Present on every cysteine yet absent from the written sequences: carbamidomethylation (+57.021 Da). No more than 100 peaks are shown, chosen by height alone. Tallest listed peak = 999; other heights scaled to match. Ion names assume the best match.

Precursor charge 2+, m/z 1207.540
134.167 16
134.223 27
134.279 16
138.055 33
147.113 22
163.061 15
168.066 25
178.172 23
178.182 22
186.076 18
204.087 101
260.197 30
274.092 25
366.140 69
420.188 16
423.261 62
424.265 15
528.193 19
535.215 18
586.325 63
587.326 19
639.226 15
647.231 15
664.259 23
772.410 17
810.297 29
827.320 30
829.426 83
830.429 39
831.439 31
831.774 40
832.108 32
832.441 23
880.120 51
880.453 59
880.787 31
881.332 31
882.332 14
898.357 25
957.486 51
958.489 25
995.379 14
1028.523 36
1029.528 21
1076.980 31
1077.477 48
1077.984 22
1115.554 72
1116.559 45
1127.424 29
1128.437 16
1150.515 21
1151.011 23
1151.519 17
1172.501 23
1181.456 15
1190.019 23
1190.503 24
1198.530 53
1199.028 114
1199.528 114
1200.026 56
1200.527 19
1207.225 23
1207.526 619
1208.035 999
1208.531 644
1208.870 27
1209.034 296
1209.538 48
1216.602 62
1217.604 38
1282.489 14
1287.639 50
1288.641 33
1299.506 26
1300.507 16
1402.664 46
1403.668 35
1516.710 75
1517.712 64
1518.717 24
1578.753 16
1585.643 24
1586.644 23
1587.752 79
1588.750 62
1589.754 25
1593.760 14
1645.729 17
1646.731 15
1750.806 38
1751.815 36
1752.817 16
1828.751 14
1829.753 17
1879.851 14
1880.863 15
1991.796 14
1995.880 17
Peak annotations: 147.113 (y1); 260.197 (y2); 420.188 (b4); 423.261 (y3); 424.265 (y3 13C); 535.215 (b5); 586.325 (y4); 587.326 (y4 13C); 647.231 (b6-NH3); 664.259 (b6); 772.410 (y5); 810.297 (b7-NH3); 827.320 (b7); 829.426 (y6); 830.429 (y6 13C); 831.439 (y6 13C2); 832.441 (y6 13C3); 881.332 (b8-NH3); 882.332 (b8-NH3 13C); 898.357 (b8); 957.486 (y7); 958.489 (y7 13C); 995.379 (b9-NH3); 1028.523 (y8); 1029.528 (y8 13C); 1076.980 (y19²⁺); 1077.477 (y19²⁺ 13C); 1077.984 (y19²⁺ 13C2); 1115.554 (y9); 1116.559 (y9 13C); 1127.424 (b10); 1128.437 (b10 13C); 1150.515 (y20²⁺); 1151.011 (y20²⁺ 13C); 1151.519 (y20²⁺ 13C2); 1198.530 (precursor-H2O²⁺); 1199.028 (precursor-NH3²⁺); 1199.528 (precursor-NH3²⁺ 13C); 1200.026 (precursor-NH3²⁺ 13C2); 1200.527 (precursor-NH3²⁺ 13C3); 1207.526 (precursor²⁺); 1208.035 (precursor²⁺ 13C); 1208.531 (precursor²⁺ 13C2); 1209.034 (precursor²⁺ 13C3); 1216.602 (y10); 1217.604 (y10 13C); 1282.489 (b12-NH3); 1287.639 (y11); 1288.641 (y11 13C); 1299.506 (b12); 1300.507 (b12 13C); 1402.664 (y12); 1403.668 (y12 13C); 1516.710 (y13); 1517.712 (y13 13C); 1518.717 (y13 13C2); 1585.643 (b15); 1586.644 (b15 13C); 1587.752 (y14); 1588.750 (y14 13C); 1589.754 (y14 13C2); 1750.806 (y15); 1751.815 (y15 13C); 1752.817 (y15 13C2); 1828.751 (b17); 1829.753 (b17 13C); 1879.851 (y16); 1880.863 (y16 13C); 1991.796 (b18)
Top candidate: NFGTDEYANDATSAQGWYYLK
Probability: 99%
Mods: none
Monoisotopic mass: 2413.0499 Da
Matched intensity: 84%
Bonds covered: 19 of 20
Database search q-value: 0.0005
Neutral mass: 2413.065 Da
Termini: one end was not made by the enzyme

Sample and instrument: Digest: trypsin. Precursors were fragmented using HCD; instrument: Orbitrap Fusion Lumos.